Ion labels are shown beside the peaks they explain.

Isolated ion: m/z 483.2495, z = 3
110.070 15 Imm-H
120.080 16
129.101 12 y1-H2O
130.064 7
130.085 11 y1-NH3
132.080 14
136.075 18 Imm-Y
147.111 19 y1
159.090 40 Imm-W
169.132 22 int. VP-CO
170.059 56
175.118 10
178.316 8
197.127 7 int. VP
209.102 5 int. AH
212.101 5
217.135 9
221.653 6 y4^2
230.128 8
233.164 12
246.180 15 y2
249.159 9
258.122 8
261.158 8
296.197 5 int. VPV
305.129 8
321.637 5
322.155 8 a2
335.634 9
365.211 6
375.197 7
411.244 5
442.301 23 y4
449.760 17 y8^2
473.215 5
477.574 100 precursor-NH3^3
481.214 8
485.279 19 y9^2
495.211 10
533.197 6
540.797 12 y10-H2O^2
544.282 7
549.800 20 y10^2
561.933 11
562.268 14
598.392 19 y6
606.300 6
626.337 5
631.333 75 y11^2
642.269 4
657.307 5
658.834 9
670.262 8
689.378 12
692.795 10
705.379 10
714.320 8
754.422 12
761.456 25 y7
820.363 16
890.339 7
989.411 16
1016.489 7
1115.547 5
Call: WYEAHYGVPVVK
P(correct): 99%
Formula: C71H98N16O17
Precursor mass error: -2.0 ppm
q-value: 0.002
Measured neutral mass: 1446.727 Da
Specificity: one end was not made by the enzyme

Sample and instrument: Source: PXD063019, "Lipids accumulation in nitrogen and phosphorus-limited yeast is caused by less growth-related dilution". Species listed for the study: Yarrowia lipolytica and Rhodotorula toruloides. Proteolytic enzyme: trypsin. Fragmented by HCD.